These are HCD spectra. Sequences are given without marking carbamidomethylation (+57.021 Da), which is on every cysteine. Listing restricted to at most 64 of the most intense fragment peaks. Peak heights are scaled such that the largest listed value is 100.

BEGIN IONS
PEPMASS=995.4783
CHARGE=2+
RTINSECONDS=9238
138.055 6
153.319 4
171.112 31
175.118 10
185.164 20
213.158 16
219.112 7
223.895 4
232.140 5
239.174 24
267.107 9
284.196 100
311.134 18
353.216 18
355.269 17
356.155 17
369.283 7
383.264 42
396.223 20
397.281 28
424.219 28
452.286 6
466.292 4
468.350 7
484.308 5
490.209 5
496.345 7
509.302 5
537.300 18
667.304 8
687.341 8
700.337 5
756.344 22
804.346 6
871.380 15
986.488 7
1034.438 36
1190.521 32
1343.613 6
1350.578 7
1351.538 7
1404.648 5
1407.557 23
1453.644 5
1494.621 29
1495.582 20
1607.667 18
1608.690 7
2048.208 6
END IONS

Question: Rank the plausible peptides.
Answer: VALVLSGCGVYDGTEIHEA, probability 99%

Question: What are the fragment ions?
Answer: 356.155 (y3), 756.344 (y7), 871.380 (y8), 1034.438 (y9), 1190.521 (y11), 1350.578 (y12), 1407.557 (y13), 1494.621 (y14), 1607.667 (y15), 804.346 (y15++), 171.112 (b2), 284.196 (b3), 383.264 (b4), 496.345 (b5), 355.269 (a4), 468.350 (a5), 986.488 (precursor-H2O++), 185.164 (int. LV-CO), 213.158 (int. LV), 267.107 (int. HE), 397.281 (int. ALVL)

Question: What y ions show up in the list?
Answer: y3, y7, y8, y9, y11, y12, y13, y14 and y15.